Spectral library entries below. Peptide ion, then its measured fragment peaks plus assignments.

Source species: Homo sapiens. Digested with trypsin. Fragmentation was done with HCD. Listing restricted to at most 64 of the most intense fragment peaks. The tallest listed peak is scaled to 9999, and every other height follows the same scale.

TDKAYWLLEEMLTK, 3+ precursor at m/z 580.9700
BEGIN PEAKS
750.368 : 9999 <y6>
136.076 : 9447 <immonium Y>
120.081 : 8422
863.452 : 8280 <y7>
765.359 : 6049 <b6>
129.103 : 5175 <y1-18>
621.329 : 4887 <y5>
732.360 : 4650 <y6-18>
878.436 : 4480 <b7>
907.434 : 3017
573.367 : 2690
502.335 : 2450
159.092 : 2397 <immonium W>
215.139 : 2005 <internal-LT>
192.139 : 1931
175.119 : 1861
130.066 : 1810
1508.889 : 1730
454.980 : 1712
658.821 : 1626
1076.483 : 1566
248.159 : 1561 <y2>
1047.970 : 1462
1046.845 : 1437
313.023 : 1413
881.460 : 1373
492.284 : 1329 <y4>
143.119 : 1279
579.274 : 1216 <b5>
398.209 : 1189 <b4-18>
421.776 : 1179
187.144 : 1095 <internal-LT-28>
302.146 : 1089
147.113 : 1078 <y1>
259.092 : 1068 <internal-EE>
173.129 : 1045
173.094 : 1033 <b3^2+>
444.992 : 1014
358.412 : 969
211.144 : 948
195.885 : 931
233.934 : 925
201.124 : 899
244.138 : 883
199.182 : 881
159.077 : 825
169.231 : 768
136.333 : 760
136.084 : 741
110.073 : 649
END PEAKS
Match confidence: secure

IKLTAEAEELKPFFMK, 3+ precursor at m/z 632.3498
BEGIN PEAKS
129.102 : 9999 <y1-18>
669.342 : 3320 <y5>
827.431 : 3276 <y14^2+>
770.888 : 1987 <y13^2+>
820.390 : 1709
242.186 : 1546 <b2>
891.467 : 1373
147.113 : 1289 <y1>
594.654 : 1251 <y15^3+>
720.364 : 1137 <y12^2+>
762.877 : 1131
797.438 : 961 <y6>
159.092 : 956
270.181 : 951
877.435 : 831
120.081 : 827 <immonium F>
115.087 : 821
762.411 : 817
910.525 : 721 <y7>
1039.564 : 716 <y8>
278.153 : 709 <y2>
1168.611 : 701 <y9>
1239.646 : 666 <y10>
876.932 : 649
143.081 : 639
355.270 : 634 <b3>
357.249 : 628
130.086 : 626 <y1-17>
891.980 : 621
685.349 : 615 <y11^2+ isotope>
201.087 : 615 <internal-AE>
392.197 : 613 <internal-PFF>
173.092 : 601 <internal-TA>
684.849 : 557 <y11^2+>
425.222 : 550 <y3>
615.351 : 542
268.165 : 533
197.128 : 525 <internal-LT-18>
274.118 : 510
136.076 : 508
1191.598 : 506
302.108 : 495
620.328 : 495 <y10^2+>
985.518 : 478 <b9>
215.139 : 473 <internal-LT>
1076.569 : 467
651.329 : 445
588.981 : 411
197.165 : 398
201.123 : 397
245.128 : 378 <internal-PF>
520.291 : 360 <internal-KPFF>
229.118 : 350
818.930 : 350
157.133 : 344
187.144 : 342 <internal-LT-28>
373.175 : 331
538.789 : 331
596.303 : 331
183.149 : 317
415.222 : 316
818.434 : 302
893.464 : 299
676.344 : 294
END PEAKS
Match confidence: secure

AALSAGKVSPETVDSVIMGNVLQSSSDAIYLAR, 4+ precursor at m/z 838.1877
BEGIN PEAKS
1082.546 : 9999 <y10>
522.303 : 8071 <y4>
1210.605 : 5934 <y11>
945.525 : 5835
832.439 : 5581
908.479 : 5279 <y8>
719.356 : 4668
785.454 : 4488 <b9>
635.387 : 4484 <y5>
706.423 : 4473 <y6>
648.317 : 4194
1323.683 : 4150 <y12>
995.516 : 4124 <y9>
698.345 : 3690
359.239 : 3383 <y3>
821.457 : 3357 <y7>
175.119 : 3302 <y1>
597.330 : 3239 <b13-18^2+>
271.139 : 3099 <internal-GNV>
747.890 : 2978 <b16-18^2+>
698.860 : 2921 <b15-17^2+>
246.156 : 2785 <y2>
244.165 : 2722
211.144 : 2548
515.263 : 2325
1044.591 : 2244
547.796 : 2222 <b12-18^2+>
256.165 : 2141 <b3>
1112.602 : 2108 <b12>
120.081 : 2064
303.111 : 2062 <internal-MGN>
147.112 : 1994
760.461 : 1981
701.309 : 1976
201.123 : 1928 <internal-LS>
707.861 : 1918 <b15^2+ isotope>
1172.647 : 1889
129.102 : 1885
556.796 : 1873 <b12^2+>
1193.588 : 1843 <y11-17>
284.123 : 1828
242.149 : 1817 <internal-LQ>
172.072 : 1771 <internal-GN>
707.363 : 1754 <b15^2+>
402.180 : 1748 <internal-MGNV>
263.137 : 1734
1094.574 : 1705 <b12-18>
942.002 : 1676
759.962 : 1674
143.081 : 1672 <b2>
1011.549 : 1666 <b11>
542.243 : 1623 <internal-PETVD>
274.102 : 1609 <internal-SDA>
786.468 : 1598
1043.532 : 1580
840.456 : 1553
414.235 : 1484 <b5>
1395.704 : 1437 <b15-18>
813.437 : 1436 <b17^2+>
355.161 : 1433
256.094 : 1420 <internal-SDA-18>
606.327 : 1406 <b13^2+>
757.398 : 1402
629.280 : 1369 <internal-PETVDS>
END PEAKS
Match confidence: secure